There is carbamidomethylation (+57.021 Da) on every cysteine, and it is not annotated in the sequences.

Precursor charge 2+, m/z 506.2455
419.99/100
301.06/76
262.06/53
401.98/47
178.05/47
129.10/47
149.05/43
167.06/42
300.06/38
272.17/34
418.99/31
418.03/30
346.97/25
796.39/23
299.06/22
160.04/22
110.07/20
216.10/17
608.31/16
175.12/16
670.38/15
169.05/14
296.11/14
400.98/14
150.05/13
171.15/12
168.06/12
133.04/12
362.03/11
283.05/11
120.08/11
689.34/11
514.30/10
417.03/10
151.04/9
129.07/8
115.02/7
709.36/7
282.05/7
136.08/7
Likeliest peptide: TNSTFTNAR
ID confidence: leaning, 80%
Alternative assignments: none of these, doubtful, 20%
Interpreted peaks: y1 = 175.12, y5 = 608.31, y6 = 709.36, y7 = 796.39, b2 = 216.10, immonium F = 120.08

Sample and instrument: Peptides were generated by digestion with trypsin. The mass spectrometer used for acquisition was Orbitrap Fusion. Fragments with a clear isotope pattern were recalculated as singly charged ions.